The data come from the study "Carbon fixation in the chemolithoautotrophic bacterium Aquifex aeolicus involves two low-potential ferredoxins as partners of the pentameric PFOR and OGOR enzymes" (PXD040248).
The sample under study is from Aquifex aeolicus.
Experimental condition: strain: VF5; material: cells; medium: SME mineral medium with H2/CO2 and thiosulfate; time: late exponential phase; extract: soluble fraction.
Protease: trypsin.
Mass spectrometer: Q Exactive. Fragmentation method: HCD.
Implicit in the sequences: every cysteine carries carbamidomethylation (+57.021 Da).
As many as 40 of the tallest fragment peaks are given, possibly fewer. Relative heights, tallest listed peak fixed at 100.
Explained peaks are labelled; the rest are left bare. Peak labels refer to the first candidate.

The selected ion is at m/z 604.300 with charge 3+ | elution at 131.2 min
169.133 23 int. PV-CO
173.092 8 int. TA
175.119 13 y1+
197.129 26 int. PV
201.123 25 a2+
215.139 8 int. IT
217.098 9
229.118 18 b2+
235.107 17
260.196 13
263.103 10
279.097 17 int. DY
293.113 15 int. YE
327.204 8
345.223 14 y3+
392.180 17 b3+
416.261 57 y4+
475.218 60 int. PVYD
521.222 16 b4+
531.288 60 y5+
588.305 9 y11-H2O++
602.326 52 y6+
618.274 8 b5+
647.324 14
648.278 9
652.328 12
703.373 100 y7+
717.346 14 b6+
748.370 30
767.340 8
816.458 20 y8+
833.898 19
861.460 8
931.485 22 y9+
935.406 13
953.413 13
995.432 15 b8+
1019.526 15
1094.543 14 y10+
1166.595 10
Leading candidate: LDYEPVYDITADAGIR
Certainty: 99%
PTMs: none
Formula: C81H123N19O28
Calculated monoisotopic mass: 1809.8785 Da
Share of listed intensity explained: 75%
Backbone bonds with an ion: 13 of 15
Source protein: Archease domain-containing protein (aq_2128, O67888)
Protein positions: 4-19